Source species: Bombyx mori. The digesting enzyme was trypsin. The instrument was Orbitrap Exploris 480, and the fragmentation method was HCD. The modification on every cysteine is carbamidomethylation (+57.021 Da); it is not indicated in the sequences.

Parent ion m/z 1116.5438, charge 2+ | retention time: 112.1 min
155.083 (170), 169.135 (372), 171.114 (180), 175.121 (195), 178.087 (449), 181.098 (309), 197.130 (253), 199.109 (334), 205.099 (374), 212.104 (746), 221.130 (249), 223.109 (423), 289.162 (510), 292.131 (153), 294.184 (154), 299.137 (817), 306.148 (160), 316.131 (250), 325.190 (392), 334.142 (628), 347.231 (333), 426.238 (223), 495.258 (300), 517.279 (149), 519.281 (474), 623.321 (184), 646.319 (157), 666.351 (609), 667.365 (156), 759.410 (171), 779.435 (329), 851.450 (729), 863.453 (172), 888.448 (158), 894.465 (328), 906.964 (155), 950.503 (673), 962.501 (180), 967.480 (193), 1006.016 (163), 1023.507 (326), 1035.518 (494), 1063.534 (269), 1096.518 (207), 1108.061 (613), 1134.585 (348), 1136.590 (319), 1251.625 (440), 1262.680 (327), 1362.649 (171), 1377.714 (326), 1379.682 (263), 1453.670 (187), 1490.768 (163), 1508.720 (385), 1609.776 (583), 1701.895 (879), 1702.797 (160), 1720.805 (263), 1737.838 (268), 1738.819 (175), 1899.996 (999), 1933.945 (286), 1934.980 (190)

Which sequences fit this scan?
PNSPVQTEQDIEDIFGDSLK - almost certain

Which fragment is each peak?
b2 at 212.104; b3 at 299.137; int(PVQ) at 325.190; y3 at 347.231; int(PVQT) at 426.238; b5 at 495.258; y5 at 519.281; b6 at 623.321; y6 at 666.351; y7 at 779.435; y8 at 894.465; y17(2+) at 967.480; y9 at 1023.507; y10 at 1136.590; y11 at 1251.625; y12-17 at 1362.649; y12 at 1379.682; b13 at 1453.670; y13 at 1508.720; y14 at 1609.776; y15-17 at 1720.805; y15 at 1737.838; y17 at 1933.945

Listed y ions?
y3, y5, y6, y7, y8, y9, y10, y11, y12, y13, y14, y15 and y17.

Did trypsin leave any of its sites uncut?
No missed cleavages.

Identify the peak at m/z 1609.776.
Assignment for m/z 1609.776: y14, i.e. the last 14 residues (TEQDIEDIFGDSLK), charge 1+.

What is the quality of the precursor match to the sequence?
That is an error of +6.1 ppm, since the calculated m/z is 1116.5370.